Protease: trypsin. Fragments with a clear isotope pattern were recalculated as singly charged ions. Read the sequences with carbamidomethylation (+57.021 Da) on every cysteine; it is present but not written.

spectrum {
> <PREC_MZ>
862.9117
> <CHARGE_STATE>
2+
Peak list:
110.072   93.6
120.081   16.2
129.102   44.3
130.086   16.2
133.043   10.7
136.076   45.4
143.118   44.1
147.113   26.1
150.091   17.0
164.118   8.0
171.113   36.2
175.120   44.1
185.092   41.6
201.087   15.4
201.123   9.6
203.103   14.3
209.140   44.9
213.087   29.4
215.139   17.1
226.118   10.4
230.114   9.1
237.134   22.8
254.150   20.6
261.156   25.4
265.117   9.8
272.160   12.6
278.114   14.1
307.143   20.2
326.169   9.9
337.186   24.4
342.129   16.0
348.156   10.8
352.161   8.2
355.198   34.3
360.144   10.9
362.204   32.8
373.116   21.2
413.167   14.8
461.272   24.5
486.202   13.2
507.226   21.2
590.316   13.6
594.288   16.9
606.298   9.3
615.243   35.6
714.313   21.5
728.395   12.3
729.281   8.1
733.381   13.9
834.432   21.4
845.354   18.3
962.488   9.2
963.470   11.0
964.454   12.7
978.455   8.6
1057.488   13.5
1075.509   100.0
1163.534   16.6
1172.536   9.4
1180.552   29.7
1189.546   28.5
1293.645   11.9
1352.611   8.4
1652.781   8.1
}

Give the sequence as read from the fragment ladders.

Precursor m/z 862.9117, charge 2+, neutral mass 1723.809 Da.

y ions in order from the C-terminus, measured from water plus a proton (19.018):
y1 147.113: +128.095 = K
y2 261.156: +114.043 = N
y3 362.204: +101.048 = T
y4 461.272: +99.068 = V
y5 590.316: +129.044 = E
y 978.455: +388.139 = a gap, not read here
y 1075.509: +97.054 = P
y 1189.546: +114.037 = N
y 1352.611: +163.065 = Y
Last y ion to MH+: 372.21 = a gap, not read here

b-ion series, N-terminus onward, starting at 1.007 (a proton):
b2 171.113: +170.106 = possibly A + V, or G + L/I (order not shown)
b3 272.160: +101.047 = T

b 272.160 plus y 1352.611 differs from the neutral mass plus two protons by 101.05 = T

Partial sequence: <170.106>TTYNP<388.139>EVTNK.

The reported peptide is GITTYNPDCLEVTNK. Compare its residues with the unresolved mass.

Gap 170.106 -> GI (170.106)
Gap 388.139 -> DC[+57.0215]L (388.142)
Its calculated mass is 1723.809 Da, and the precursor gives 1723.809.

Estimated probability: 99%
Assigned peaks: 147.113 = y1; 261.156 = y2; 362.204 = y3; 461.272 = y4; 590.316 = y5; 978.455 = y8; 1075.509 = y9; 1189.546 = y10; 1352.611 = y11; 171.113 = b2; 272.160 = b3; 129.102 = y1-H2O; 130.086 = y1-NH3; 1172.536 = y10-NH3; 254.150 = b3-H2O; 355.198 = b4-H2O; 143.118 = a2; 373.116 = int PDC; 486.202 = int PDCL; 615.243 = int PDCLE; 714.313 = int PDCLEV; 133.043 = imm(C(cam)); 136.076 = imm(Y)